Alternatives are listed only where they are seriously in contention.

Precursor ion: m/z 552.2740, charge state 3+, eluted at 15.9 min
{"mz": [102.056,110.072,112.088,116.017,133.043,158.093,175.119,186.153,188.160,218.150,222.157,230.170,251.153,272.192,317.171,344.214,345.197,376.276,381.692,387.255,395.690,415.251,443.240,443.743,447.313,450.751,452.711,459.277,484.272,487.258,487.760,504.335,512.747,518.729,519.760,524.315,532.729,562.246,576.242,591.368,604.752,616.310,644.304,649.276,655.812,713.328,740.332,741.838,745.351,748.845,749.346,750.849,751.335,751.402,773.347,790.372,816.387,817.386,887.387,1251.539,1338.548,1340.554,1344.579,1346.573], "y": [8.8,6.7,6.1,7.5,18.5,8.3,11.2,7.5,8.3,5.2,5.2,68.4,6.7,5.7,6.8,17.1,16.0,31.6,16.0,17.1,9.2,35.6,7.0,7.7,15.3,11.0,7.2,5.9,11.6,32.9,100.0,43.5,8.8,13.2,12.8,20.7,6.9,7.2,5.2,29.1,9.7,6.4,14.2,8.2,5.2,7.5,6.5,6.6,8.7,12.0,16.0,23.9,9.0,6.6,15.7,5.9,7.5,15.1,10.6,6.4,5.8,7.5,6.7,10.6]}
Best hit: [TMT6plex]-DRC[Carbamidomethyl]ENC[Carbamidomethyl]SGAK[TMT6plex]
Probability: 0.99
Calculated monoisotopic mass: 1653.7969 Da
Intensity explained: 39%
Bond coverage: 8 of 9
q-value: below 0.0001
Taxon: Mus musculus
Stretches of unproven order: C3-E4
What each peak is: intact tag = 230.170 | y3 = 504.335 | y1 = 376.276 | y4 = 591.368 | Imm-C(cam) = 133.043 | b1 = 345.197 | b4-NH3 = 773.347 | y2 = 447.313 | b3-NH3 = 644.304 | b2-NH3 = 484.272 | b5-NH3 = 887.387 | b8(2+) = 604.752 | b4(2+) = 395.690 | Imm-E = 102.056 | b5(2+) = 452.711 | b6(2+) = 532.729 | b2(2+) = 251.153 | y5 = 751.402 | Imm-R-NH3 = 112.088 | b4 = 790.372 | b7(2+) = 576.242 | y9(2+) = 655.812

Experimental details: Species sampled: Mus musculus. Sample details: material: skeletal muscle. Proteins were cut into peptides with trypsin. Run on Q Exactive HF.